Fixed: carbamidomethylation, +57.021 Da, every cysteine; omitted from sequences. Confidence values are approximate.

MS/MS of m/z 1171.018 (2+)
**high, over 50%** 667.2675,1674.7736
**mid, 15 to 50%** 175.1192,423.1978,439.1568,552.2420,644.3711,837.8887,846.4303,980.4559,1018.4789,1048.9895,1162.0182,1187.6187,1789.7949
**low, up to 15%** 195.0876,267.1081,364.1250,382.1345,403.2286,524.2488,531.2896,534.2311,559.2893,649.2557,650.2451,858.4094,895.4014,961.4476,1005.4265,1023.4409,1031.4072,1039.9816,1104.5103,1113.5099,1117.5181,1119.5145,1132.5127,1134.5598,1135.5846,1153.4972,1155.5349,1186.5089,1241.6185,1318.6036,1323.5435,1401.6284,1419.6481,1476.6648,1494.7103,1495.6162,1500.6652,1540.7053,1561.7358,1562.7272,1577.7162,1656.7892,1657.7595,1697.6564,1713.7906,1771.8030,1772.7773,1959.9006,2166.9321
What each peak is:
y1	175.12
internal-HG	195.09
internal-EH	267.11
b3-H2O	364.13
b3	382.13
y3	403.23
internal-HGID	423.20
b4	439.16
a5	524.25
y4	531.29
b5-H2O	534.23
b5	552.24
y5	644.37
b6-H2O	649.26
b6	667.27
y15^2	837.89
y7	846.43
y16^2	895.40
y8	961.45
y18^2	980.46
b10-H2O	1005.43
y9	1018.48
b10	1023.44
y19-H2O^2	1039.98
y19^2	1048.99
y20-H2O^2	1104.51
y20^2	1113.51
y10	1155.53
precursor-H2O^2	1162.02
b11	1186.51
y11	1318.60
b12	1323.54
y12-H2O	1401.63
y12	1419.65
y13	1476.66
b14	1495.62
y14	1577.72
y15-NH3	1657.76
y15	1674.77
b16	1697.66
y16-H2O	1771.80
y16-NH3	1772.78
y16	1789.79
y18	1959.90
b20	2166.93
Peptide call: DEHGIDPTGTYHGDSDLQLDR
Estimated probability: 99%
PTMs: none
Molecular formula: C97H145N29O39
Matched intensity: 87%
Cleavages seen: 18 of 20
Organism: Homo sapiens
Neutral mass: 2340.021 Da

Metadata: Derived from Homo sapiens. Cells lysed in 8 M urea, 50 mM NH4HCO3 and 5 mM IAA; sequential Lys-C/trypsin in-solution digestion; C18 Sep-Pak cleanup; 24 fractions; LC-MS/MS on Q Exactive; Mascot search against Swiss-Prot. The sample: run type: fraction series; strain: Hep3B; material: cells; health: hepatocellular carcinoma; method: Q Exactive, data-dependent LC-MS/MS; fraction: fraction 19. Precursors were fragmented using HCD.